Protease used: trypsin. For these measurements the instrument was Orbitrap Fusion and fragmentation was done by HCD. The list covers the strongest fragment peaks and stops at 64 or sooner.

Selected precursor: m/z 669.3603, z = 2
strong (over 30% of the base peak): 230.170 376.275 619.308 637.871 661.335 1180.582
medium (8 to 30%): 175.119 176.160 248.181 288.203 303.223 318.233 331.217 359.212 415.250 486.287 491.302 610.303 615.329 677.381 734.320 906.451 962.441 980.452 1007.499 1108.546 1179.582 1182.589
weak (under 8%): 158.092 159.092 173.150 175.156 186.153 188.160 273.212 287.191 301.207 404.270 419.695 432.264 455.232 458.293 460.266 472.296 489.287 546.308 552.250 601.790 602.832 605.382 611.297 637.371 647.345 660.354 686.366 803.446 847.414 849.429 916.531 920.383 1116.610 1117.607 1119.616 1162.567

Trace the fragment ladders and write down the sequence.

Precursor at m/z 669.3603 and 2+, hence neutral mass 1336.706 Da.

y ions, from the C-terminus, starting at water plus a proton (19.018):
y1 376.275: +357.257 = K(+229.16)
y2 491.302: +115.027 = D
y3 677.381: +186.079 = W
y5 849.429: +172.048 = a gap that fits D + G (order open)
y6 906.451: +57.022 = G
y7 1007.499: +101.048 = T
Last y ion to MH+: 330.21 = T with the terminal +229.16

The b series goes from the N-terminus, and its starting value is a proton (1.007):
b1 331.217: +330.210 = T with the terminal +229.16
b2 432.264: +101.047 = T
b3 489.287: +57.023 = G
b4 546.308: +57.021 = G
b5 661.335: +115.027 = D
b6 847.414: +186.079 = W
b7 962.441: +115.027 = D
The whole peptide (MH+ - H2O) lies 357.26 above the last b ion, matching K(+229.16)

The peptide in the match is [TMT6plex]-TTGGDWDK[TMT6plex], at 1336.703 Da by calculation.

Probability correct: 99%
Peak labels:
159.092,W immonium
230.170,intact tag
303.223,a1
331.217,b1
376.275,y1
404.270,a2
432.264,b2
489.287,b3
491.302,y2
546.308,b4
660.354,parent-H2O²⁺
661.335,b5
677.381,y3
847.414,b6
849.429,y5
906.451,y6
962.441,b7
1007.499,y7